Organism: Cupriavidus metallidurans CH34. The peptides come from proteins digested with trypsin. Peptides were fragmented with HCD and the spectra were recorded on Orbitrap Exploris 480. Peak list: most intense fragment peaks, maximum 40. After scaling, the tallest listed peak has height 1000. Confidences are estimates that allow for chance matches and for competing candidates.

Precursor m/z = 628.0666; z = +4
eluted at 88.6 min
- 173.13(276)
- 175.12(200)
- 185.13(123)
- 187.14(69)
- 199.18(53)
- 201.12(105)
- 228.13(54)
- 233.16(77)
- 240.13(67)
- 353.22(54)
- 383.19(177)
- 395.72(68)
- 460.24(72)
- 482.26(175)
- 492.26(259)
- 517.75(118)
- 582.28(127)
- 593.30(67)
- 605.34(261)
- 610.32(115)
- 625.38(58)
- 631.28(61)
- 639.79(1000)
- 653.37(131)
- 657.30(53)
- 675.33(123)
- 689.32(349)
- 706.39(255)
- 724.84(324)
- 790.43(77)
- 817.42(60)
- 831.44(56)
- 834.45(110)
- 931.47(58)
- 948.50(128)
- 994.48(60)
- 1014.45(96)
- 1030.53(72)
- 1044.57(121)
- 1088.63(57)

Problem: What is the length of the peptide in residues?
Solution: The peptide has 23 residues.

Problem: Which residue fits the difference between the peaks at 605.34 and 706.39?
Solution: The distance between the peaks is 101.05, which fits the residue mass of threonine (T), 101.05.

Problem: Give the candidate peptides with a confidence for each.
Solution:
1. RGTPGALHEDEDVALNQTLSMVR, high

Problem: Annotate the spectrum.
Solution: 639.79 b12++, 689.32 b13++, 724.84 b14++, 173.13 int LS-CO, 605.34 y5, 492.26 y4, 706.39 y6, 175.12 y1, 653.37 b7, 948.50 y8, 582.28 b11++, 185.13 int AL, 517.75 b10++, 834.45 y7, 201.12 int LS, 790.43 b8, 460.24 b9++, 395.72 b8++, 817.42 y7-NH3, 625.38 a7, 931.47 y8-NH3, 228.13 int LN